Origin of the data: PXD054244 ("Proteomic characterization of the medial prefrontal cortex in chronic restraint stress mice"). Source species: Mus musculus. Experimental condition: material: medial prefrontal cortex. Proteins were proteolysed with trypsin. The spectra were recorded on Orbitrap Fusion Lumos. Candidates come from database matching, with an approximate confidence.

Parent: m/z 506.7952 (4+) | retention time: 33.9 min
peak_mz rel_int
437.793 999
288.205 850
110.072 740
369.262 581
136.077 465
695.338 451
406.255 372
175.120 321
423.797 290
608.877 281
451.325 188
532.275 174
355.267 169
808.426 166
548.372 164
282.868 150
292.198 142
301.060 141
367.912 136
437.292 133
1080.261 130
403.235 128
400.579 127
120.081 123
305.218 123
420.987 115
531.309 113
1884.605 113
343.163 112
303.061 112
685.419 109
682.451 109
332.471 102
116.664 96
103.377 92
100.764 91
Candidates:
1. [TMTpro]-K[TMTpro]HINDLYEDLR - 99%
Elemental formula: C78[13C]14H148N20[15N]4O26; Bond coverage: 9 of 10; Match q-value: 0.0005; Protein match: Microtubule-actin cross-linking factor 1, isoforms 1/2/3/4 (Macf1, Q9QXZ0); Location: 97-107; Organism: Mus musculus
Peak assignments: 175.120 (y1), 288.205 (y2), 403.235 (y3), 532.275 (y4), 695.338 (y5), 808.426 (y6), 369.262 (b1(2+)), 437.793 (b2(2+)), 292.198 (b2(3+)), 367.912 (b4(3+)), 608.877 (b5(2+)), 406.255 (b5(3+)), 343.163 (IND internal), 110.072 (immonium H), 136.077 (immonium Y), 305.218 (intact tag)